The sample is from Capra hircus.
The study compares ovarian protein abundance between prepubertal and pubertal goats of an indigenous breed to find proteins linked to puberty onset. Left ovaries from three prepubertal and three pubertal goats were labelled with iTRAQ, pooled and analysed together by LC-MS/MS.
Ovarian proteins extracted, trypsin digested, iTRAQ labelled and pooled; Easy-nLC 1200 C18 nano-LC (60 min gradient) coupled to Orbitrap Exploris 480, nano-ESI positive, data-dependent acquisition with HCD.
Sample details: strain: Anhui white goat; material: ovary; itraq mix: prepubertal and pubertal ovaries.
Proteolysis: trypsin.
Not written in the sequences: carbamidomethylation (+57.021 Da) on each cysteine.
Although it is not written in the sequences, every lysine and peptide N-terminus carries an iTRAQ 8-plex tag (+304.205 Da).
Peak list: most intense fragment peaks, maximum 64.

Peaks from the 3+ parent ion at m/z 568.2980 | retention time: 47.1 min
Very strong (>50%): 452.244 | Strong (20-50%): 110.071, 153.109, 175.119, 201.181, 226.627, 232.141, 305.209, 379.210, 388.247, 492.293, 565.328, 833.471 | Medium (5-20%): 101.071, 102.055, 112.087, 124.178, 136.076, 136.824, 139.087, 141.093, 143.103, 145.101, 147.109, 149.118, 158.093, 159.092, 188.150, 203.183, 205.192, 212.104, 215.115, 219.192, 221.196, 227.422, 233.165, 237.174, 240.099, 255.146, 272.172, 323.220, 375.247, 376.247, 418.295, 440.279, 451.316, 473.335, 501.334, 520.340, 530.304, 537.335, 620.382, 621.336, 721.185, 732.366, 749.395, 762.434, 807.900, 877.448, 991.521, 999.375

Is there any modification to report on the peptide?
Yes; oxidation on M1.

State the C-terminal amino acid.
Residue: arginine (R).

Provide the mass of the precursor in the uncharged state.
Taking the proton mass 1.00728 off the m/z and then multiplying by 3 gives 1701.872 Da.

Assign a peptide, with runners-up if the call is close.
M[Oxidation]LFNQQELFGR - confident, 99%

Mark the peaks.
b1 at 452.244, y1 at 175.119, b2 at 565.328, y3 at 379.210, y4 at 492.293, y2 at 232.141, y5 at 621.336, Q immonium at 101.071, y6-NH3 at 732.366, y1-NH3 at 158.093, E immonium at 102.055, y6 at 749.395, b2-CH4SO at 501.334, a2 at 537.335, R-NH3 immonium at 112.087, y7 at 877.448, y2-NH3 at 215.115

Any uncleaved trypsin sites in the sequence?
No missed cleavages.

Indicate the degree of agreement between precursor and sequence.
Computed m/z 568.3011, giving -5.5 ppm error.